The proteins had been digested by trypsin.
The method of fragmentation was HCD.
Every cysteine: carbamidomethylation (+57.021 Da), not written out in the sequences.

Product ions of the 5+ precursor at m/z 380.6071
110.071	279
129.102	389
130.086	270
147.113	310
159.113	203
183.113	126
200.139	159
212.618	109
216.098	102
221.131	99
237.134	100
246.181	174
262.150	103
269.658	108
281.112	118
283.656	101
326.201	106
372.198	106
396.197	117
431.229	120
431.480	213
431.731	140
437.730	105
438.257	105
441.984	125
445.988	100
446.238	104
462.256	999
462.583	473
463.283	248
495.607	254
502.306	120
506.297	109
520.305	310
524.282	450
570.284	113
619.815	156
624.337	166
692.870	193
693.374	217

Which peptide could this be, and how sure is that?
1. TNLSVHEDKNRVPYVK, probability 0.99

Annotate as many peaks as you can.
110.071 is immonium H | 129.102 is y1-H2O | 130.086 is y1-NH3 | 147.113 is y1 | 216.098 is b2 | 237.134 is internal VH | 246.181 is y2 | 438.257 is y7++ | 502.306 is y8++ | 506.297 is y4 | 524.282 is y13+++ | 624.337 is y10++ | 692.870 is y11++ | 693.374 is y11++ M+1

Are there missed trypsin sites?
Total missed: 2 (after K9 and R11).

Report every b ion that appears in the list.
b2.

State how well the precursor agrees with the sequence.
Calculation gives m/z 380.6075, hence an error of -1.0 ppm.